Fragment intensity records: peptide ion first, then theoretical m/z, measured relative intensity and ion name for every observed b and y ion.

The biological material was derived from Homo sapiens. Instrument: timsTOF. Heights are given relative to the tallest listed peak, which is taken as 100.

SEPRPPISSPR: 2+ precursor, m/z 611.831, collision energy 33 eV
272.172=87 (y2);
314.135=65 (b3);
446.236=100 (y4);
470.236=97 (b4);
656.373=64 (y6);
753.425=75 (y7);
777.425=81 (b7);
864.457=38 (b8);
951.489=62 (b9);
1048.542=47 (b10)

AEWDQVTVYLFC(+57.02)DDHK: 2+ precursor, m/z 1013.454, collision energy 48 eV
387.166=51 (b3);
502.193=55 (b4);
630.252=33 (b5);
674.256=25 (y5);
821.325=100 (y6);
929.436=65 (b8);
1097.472=23 (y8);
1196.541=67 (y9);
1297.588=25 (y10)

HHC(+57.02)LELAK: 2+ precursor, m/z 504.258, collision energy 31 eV
275.125=20 (b2);
331.234=27 (y3);
460.277=21 (y4);
548.240=18 (b4);
573.361=13 (y5);
677.282=100 (b5);
733.391=24 (y6);
790.366=27 (b6);
861.404=4 (b7);
870.450=12 (y7)

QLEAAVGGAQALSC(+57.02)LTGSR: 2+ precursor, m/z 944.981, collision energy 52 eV
371.193=43 (b3);
420.220=90 (y4);
442.230=25 (b4);
513.267=95 (b5);
533.304=36 (y5);
612.335=95 (b6);
669.357=19 (b7);
780.367=90 (y7);
893.451=42 (y8);
964.488=100 (y9);
1092.547=50 (y10);
1163.584=19 (y11);
1220.605=32 (y12);
1277.627=57 (y13);
1447.732=20 (y15);
1518.769=28 (y16)

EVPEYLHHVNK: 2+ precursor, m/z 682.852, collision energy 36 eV
261.156=98 (y2);
360.224=20 (y3);
497.283=100 (y4);
618.277=31 (b5);
634.342=49 (y5);
747.426=55 (y6);
868.420=30 (b7);
910.489=59 (y7);
1039.532=29 (y8);
1104.547=40 (b9);
1136.585=30 (y9);
1235.653=13 (y10)

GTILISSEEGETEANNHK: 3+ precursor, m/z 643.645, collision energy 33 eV
385.245=59 (b4);
398.215=28 (y3);
500.228=47 (y9²⁺);
512.258=29 (y4);
583.295=41 (y5);
585.361=25 (b6);
629.271=47 (y11²⁺);
672.787=31 (y12²⁺);
712.337=25 (y6);
716.303=100 (y13²⁺);
772.845=27 (y14²⁺);
813.385=21 (y7);
829.387=42 (y15²⁺);
942.428=13 (y8);
999.449=73 (y9);
1128.492=32 (y10);
1257.534=16 (y11);
1344.566=10 (y12);
1431.598=34 (y13)

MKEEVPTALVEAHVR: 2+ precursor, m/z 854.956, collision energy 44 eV
260.143=25 (b2);
389.185=37 (b3);
482.283=30 (y4);
518.228=9 (b4);
611.326=6 (y5);
617.296=93 (b5);
710.394=31 (y6);
714.349=25 (b6);
815.397=20 (b7);
823.478=55 (y7);
886.434=23 (b8);
894.516=5 (y8);
995.563=26 (y9);
1092.616=100 (y10);
1191.684=17 (y11);
1449.770=21 (y13)

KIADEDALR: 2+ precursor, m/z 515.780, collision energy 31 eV
288.203=23 (y2);
359.240=16 (y3);
428.250=16 (b4);
474.267=24 (y4);
603.310=28 (y5);
672.320=20 (b6);
718.337=18 (y6);
743.357=15 (b7);
789.374=100 (y7);
856.441=13 (b8);
902.458=24 (y8)

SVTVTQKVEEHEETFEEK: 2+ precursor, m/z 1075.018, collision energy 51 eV
488.271=88 (b5);
843.493=88 (b8);
972.536=67 (b9);
1048.458=89 (y8);
1177.501=70 (y9);
1306.543=100 (y10)

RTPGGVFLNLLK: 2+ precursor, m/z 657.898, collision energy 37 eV
373.281=100 (y3);
469.252=96 (b5);
568.320=48 (b6);
715.389=65 (b7);
828.473=57 (b8);
942.516=42 (b9);
1055.600=69 (b10)

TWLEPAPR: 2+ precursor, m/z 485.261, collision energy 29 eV
288.134=100 (b2);
343.209=33 (y3);
401.218=43 (b3);
440.262=52 (y4);
569.304=58 (y5);
682.388=52 (y6)

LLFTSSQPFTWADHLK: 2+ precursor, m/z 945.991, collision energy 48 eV
397.256=34 (y3);
583.320=100 (y5);
769.399=60 (y6);
777.414=46 (b7);
870.447=33 (y7);
874.467=37 (b8);
1114.568=15 (y9);
1242.627=32 (y10);
1329.659=38 (y11);
1416.691=29 (y12);
1664.807=8 (y14)

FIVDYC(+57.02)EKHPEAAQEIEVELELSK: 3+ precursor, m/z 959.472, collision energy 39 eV
475.255=100 (b4);
476.271=33 (y4);
638.318=24 (b5);
745.343=93 (b12²⁺);
780.861=65 (b13²⁺);
817.467=48 (y7);
842.936=65 (y15²⁺);
844.891=69 (b14²⁺);
911.465=69 (y16²⁺);
965.954=77 (b16²⁺);
1040.034=31 (y18²⁺);
1059.593=23 (y9);
1120.049=65 (y19²⁺);
1201.581=19 (y20²⁺);
1259.094=60 (y21²⁺);
1308.629=73 (y22²⁺)